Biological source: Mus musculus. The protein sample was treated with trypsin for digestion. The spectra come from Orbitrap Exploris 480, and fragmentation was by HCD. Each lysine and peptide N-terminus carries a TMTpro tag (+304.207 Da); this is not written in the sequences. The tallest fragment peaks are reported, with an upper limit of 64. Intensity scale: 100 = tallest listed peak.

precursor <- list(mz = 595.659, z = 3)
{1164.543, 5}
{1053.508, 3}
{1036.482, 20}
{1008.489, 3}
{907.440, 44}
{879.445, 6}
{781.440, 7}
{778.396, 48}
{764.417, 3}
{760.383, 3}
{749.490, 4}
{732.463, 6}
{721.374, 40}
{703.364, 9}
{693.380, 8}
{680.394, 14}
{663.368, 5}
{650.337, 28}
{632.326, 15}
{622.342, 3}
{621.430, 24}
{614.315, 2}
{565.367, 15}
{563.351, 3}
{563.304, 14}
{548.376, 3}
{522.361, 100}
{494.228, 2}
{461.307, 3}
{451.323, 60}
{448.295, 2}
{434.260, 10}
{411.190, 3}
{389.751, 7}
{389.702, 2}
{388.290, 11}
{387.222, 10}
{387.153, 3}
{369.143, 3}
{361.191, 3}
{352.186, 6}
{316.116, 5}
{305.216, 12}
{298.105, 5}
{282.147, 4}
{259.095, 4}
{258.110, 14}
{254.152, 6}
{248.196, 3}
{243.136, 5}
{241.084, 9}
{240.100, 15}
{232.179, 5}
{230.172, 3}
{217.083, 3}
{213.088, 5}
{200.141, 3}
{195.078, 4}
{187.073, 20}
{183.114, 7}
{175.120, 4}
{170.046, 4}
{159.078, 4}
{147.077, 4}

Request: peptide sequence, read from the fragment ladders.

The neutral mass is 1783.955 Da for the 3+ precursor at m/z 595.659.

Beginning at water plus a proton (19.018), read the y ions from the C-terminus:
y1 451.323: +432.305 = K(+304.21)
y2 522.361: +71.038 = A
y3 621.430: +99.069 = V
y4 749.490: +128.060 = Q
Subtracting the last y ion from MH+: 1035.47 = an open gap

b-ion ladder, read starting at the N-terminus, from a single proton (1.007):
b1 434.260: +433.253 = E with the terminal +304.21
b2 563.304: +129.044 = E
b3 650.337: +87.033 = S
b4 721.374: +71.037 = A
b5 778.396: +57.022 = G
b6 907.440: +129.044 = E
b7 1036.482: +129.042 = E
b8 1164.543: +128.061 = Q
Difference between MH+ less water and the last b ion: 602.41 = an open gap

Match: EESAGEEQVAK, calculated mass 1783.945 Da.

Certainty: almost certain
Fragment matches: y2 = 522.361 | y1 = 451.323 | b5 = 778.396 | b6 = 907.440 | b4 = 721.374 | b3 = 650.337 | y3 = 621.430 | int(GE) = 187.073 | b7 = 1036.482 | b3-H2O = 632.326 | int(EQ-H2O) = 240.100 | b2 = 563.304 | int(EQ) = 258.110 | tag ion = 305.216 | b1 = 434.260 | b4-H2O = 703.364 | int(EE-H2O) = 241.084 | a4 = 693.380 | y4-NH3 = 732.463 | a6 = 879.445 | b8 = 1164.543 | int(GEE) = 316.116 | int(GEE-H2O) = 298.105 | y4 = 749.490 | int(SA) = 159.078 | int(EE) = 259.095 | a7 = 1008.489 | int(EEQ) = 387.153 | int(ES) = 217.083 | a3 = 622.342 | b5-H2O = 760.383 | int(EEQ-H2O) = 369.143